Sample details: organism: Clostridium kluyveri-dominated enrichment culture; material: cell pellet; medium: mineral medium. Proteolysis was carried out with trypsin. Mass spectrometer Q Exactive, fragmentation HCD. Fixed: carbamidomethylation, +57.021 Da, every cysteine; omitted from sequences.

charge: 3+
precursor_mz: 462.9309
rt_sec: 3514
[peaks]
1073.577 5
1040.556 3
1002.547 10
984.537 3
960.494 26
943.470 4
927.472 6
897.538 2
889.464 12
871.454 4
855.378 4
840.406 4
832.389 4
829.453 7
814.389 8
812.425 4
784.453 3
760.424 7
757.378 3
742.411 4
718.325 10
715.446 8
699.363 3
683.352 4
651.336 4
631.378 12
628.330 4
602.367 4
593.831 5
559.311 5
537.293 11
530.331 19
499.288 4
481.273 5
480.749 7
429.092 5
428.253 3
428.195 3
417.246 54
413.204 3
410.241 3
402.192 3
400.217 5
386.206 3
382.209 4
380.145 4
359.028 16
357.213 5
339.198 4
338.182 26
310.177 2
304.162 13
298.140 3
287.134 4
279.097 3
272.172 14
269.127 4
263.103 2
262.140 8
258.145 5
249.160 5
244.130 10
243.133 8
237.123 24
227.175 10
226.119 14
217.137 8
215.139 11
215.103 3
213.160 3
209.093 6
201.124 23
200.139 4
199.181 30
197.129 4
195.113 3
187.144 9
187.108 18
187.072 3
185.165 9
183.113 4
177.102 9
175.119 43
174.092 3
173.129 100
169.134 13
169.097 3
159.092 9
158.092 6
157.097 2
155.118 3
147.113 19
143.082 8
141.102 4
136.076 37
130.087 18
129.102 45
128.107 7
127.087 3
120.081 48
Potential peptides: {"SLIIMNRPSLDK": "secure"}
Modifications: none; Calculated mass: 1385.7701 Da; Precursor mass error: +0.6 ppm; Bond coverage: 7 of 11; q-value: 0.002; Neutral mass: 1385.771 Da
Assigned peaks: 129.102: y1-18; 130.087: y1-17; 147.113: y1; 173.129: a2; 183.113: b2-18; 201.124: b2; 244.130: y2-18; 262.140: y2; 357.213: y3-18; 402.192: int MNR; 413.204: int PSLD; 480.749: y8^2; 537.293: y9^2; 559.311: y5; 593.831: y10^2; 812.425: y7-17; 829.453: y7; 943.470: y8-17; 960.494: y8; 1073.577: y9